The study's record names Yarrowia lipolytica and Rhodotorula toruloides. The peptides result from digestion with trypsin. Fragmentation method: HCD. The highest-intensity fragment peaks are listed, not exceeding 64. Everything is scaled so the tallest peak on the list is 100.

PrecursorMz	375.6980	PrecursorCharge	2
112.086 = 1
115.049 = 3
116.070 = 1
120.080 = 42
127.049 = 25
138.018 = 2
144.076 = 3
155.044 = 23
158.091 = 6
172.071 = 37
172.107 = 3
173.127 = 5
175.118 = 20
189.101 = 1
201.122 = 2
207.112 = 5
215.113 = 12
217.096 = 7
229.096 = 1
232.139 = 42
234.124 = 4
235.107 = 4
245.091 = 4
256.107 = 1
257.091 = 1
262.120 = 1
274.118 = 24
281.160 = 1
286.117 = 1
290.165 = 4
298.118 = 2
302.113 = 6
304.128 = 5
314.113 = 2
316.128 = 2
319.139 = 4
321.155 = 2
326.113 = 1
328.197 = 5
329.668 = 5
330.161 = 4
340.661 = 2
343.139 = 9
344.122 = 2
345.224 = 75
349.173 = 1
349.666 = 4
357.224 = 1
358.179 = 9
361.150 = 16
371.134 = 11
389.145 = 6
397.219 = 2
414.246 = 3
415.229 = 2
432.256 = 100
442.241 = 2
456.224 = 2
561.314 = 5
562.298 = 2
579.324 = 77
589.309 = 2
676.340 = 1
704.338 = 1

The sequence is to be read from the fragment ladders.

The precursor's neutral mass is 749.381 Da, given m/z 375.6980 and charge 2+.

y series from the C-terminal end, starting value H2O + H+ (19.018):
y1 175.118: +156.100 = R
y2 232.139: +57.021 = G
y3 345.224: +113.085 = L/I
y4 432.256: +87.032 = S
y5 579.324: +147.068 = F
Subtracting the last y ion from MH+: 171.06 = a gap that may be G + N (this step gives no order)

b ladder, starting at 1.007 for a proton, read from the N-terminus:
b2 172.071: +171.064 = a gap that may be G + N (this step gives no order)
b3 319.139: +147.068 = F

These steps get as far as [171.064 Da]FSLGR, leaving the gaps open. Read L as L or I.

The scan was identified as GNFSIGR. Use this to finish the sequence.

GN weighs 171.064, for the gap of 171.064.
Peptide mass: 749.382 Da (calculated).

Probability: 99%
Ion assignments:
y1: 175.118
y2: 232.139
y3: 345.224
y4: 432.256
y5: 579.324
y5++: 290.165
b2: 172.071
b3: 319.139
y1-NH3: 158.091
y2-NH3: 215.113
y3-NH3: 328.197
y4-H2O: 414.246
y4-NH3: 415.229
y5-H2O: 561.314
y5-NH3: 562.298
y5-H2O++: 281.160
y6-NH3: 676.340
b2-NH3: 155.044
b3-NH3: 302.113
b4-NH3: 389.145
a2: 144.076
internal-SI-CO: 173.127
internal-SI: 201.122
internal-FS-CO: 207.112
internal-FS-H2O: 217.096
internal-NF-CO: 234.124
internal-FS: 235.107
internal-NF: 262.120
immonium R-NH3: 112.086
immonium F: 120.080